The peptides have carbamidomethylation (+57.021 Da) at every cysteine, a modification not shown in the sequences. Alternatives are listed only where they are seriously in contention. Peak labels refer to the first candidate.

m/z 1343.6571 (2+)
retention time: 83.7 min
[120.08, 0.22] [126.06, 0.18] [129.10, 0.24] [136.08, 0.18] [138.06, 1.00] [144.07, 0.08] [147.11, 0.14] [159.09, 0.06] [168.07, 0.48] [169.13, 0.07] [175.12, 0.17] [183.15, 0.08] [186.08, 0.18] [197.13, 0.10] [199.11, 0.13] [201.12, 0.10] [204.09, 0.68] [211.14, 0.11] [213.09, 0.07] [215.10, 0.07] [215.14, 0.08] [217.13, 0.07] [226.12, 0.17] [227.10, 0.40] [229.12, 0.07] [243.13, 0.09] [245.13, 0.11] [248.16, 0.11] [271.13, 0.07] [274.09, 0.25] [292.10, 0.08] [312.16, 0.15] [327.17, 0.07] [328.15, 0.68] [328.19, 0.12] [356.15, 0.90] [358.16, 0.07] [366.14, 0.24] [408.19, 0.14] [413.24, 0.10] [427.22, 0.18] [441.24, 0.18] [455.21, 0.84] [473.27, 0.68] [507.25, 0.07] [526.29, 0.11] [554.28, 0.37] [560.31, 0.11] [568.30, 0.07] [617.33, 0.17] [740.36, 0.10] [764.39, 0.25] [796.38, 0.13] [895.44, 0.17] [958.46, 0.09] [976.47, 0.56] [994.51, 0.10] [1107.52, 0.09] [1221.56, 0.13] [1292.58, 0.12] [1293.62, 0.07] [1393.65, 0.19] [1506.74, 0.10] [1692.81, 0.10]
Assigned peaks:
* 147.11 = y1+ +K
* 248.16 = y2+ +T
* 473.27 = y4+ +PQ
* 560.31 = y5+ +S
* 617.33 = y6+ +G
* 764.39 = y7+ +F
* 976.47 = y9+ +PD
* 1107.52 = y10+ +M
* 1221.56 = y11+ +N
* 1292.58 = y12+ +A
* 1393.65 = y13+ +T
* 1506.74 = y14+ +L
* 1692.81 = y15+ +W
* 271.13 = b2+ +[Acetyl]-VE
* 328.15 = b3+ +G
* 441.24 = b4+ +L
* 796.38 = b7+ +PEE
* 895.44 = b8+ +V
* 994.51 = b9+ +V
* 129.10 = y1-H2O+
* 958.46 = y9-H2O+
* 243.13 = a2+
* 413.24 = a4+
* 327.17 = internal PQT
* 328.19 = internal EVV
* 356.15 = internal PEE
* 358.16 = internal EEV
* 455.21 = internal PEEV
* 554.28 = internal PEEVV
* 740.36 = internal PEEVVW
* 120.08 = imm F
* 159.09 = imm W
Possible identities: {"[Acetyl]-VEGLPEEVVWLTANMPDFGSPQTK": "fairly high"}
Calculated mass: 2685.2996 Da | Error: +0.0 ppm | Share of listed intensity explained: 55% | Cleavages seen: 18 of 23 | Protein: Oligopeptide/dipeptide ABC transporter, periplasmic peptide-binding protein, putative (TDE_0985, Q73P15) | Organism: Treponema denticola | Order taken from the database: V1-E2, P5-E7, P16-D17, P21-Q22

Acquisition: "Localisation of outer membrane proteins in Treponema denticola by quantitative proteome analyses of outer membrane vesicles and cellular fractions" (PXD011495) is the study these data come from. The sample was sourced from Treponema denticola ATCC 35405. The sample: strain: ATCC 35405. Proteins were digested with trypsin. The measurements used Q Exactive as the mass spectrometer and HCD for fragmentation.